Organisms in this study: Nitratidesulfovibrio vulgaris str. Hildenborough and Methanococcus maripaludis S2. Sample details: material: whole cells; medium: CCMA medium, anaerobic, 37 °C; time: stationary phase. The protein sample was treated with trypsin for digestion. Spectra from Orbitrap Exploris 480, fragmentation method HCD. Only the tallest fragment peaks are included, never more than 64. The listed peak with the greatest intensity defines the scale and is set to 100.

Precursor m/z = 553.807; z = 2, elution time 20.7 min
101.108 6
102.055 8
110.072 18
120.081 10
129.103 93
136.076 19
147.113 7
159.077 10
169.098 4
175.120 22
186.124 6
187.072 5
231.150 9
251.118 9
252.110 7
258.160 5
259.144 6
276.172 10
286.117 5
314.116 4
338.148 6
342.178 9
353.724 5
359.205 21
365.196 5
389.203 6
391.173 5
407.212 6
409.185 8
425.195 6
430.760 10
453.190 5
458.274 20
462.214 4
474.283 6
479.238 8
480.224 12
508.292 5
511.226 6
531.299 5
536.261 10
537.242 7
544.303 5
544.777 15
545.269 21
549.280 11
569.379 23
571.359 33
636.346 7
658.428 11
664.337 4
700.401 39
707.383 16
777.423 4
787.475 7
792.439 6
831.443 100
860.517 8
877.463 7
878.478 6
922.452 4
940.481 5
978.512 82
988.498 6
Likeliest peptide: KFMEIVPSR
Posterior probability: 0.99
PTMs: none
Elemental formula: C50H83N13O13S
Monoisotopic mass: 1105.5954 Da
Explained intensity: 46%
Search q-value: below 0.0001
Protein match: Small ribosomal subunit protein uS19 (rps19, Q6LX07)
Measured neutral mass: 1105.599 Da
Order taken from the database: P7-S8
Annotation: 175.120 (y1), 359.205 (y3), 458.274 (y4), 571.359 (y5), 700.401 (y6), 831.443 (y7), 978.512 (y8), 276.172 (b2), 407.212 (b3), 536.261 (b4), 342.178 (y3-NH3), 258.160 (b2-H2O), 259.144 (b2-NH3), 389.203 (b3-H2O), 101.108 (a1), 102.055 (imm. E), 120.081 (imm. F)